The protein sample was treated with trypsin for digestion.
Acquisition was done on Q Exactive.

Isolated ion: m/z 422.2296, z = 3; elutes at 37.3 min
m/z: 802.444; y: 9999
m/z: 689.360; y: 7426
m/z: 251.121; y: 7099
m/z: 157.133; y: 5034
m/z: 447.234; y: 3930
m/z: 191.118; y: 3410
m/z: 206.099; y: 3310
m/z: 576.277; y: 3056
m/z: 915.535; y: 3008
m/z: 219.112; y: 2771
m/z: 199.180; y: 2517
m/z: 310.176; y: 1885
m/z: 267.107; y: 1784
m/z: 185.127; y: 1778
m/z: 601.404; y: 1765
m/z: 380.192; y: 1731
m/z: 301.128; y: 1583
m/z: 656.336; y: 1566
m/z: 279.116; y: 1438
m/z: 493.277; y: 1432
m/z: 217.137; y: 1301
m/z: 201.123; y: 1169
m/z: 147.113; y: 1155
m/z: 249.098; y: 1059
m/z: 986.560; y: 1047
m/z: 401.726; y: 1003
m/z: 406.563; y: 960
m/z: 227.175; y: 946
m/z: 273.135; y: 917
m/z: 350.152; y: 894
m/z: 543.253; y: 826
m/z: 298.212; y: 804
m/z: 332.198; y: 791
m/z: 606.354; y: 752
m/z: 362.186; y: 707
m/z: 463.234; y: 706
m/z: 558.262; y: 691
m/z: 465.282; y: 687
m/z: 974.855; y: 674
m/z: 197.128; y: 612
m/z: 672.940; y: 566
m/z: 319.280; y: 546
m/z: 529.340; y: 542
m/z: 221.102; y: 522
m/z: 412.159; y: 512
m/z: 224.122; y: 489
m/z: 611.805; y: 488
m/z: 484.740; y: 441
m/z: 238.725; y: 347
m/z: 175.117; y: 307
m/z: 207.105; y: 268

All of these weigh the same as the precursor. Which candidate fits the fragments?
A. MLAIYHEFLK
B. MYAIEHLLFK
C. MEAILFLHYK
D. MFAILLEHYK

Best fit: D

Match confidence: 99%
Fragment assignments: y1 at 147.113, int(AI-CO) at 157.133, int(AI) at 185.127, int(FA-CO) at 191.118, int(IL-CO) at 199.180, int(FA) at 219.112, y3 2+ at 224.122, int(IL) at 227.175, int(EH-H2O) at 249.098, a2 at 251.121, int(EH) at 267.107, int(HY-CO) at 273.135, b2 at 279.116, int(AIL) at 298.212, int(HY) at 301.128, y2 at 310.176, int(FAI) at 332.198, b3 at 350.152, int(LEH) at 380.192, y6 2+ at 401.726, y3 at 447.234, b4 at 463.234, int(LLEH) at 493.277, int(LEHY) at 543.253, y4-H2O at 558.262, y4 at 576.277, y5 at 689.360, y6 at 802.444, y7 at 915.535, y8 at 986.560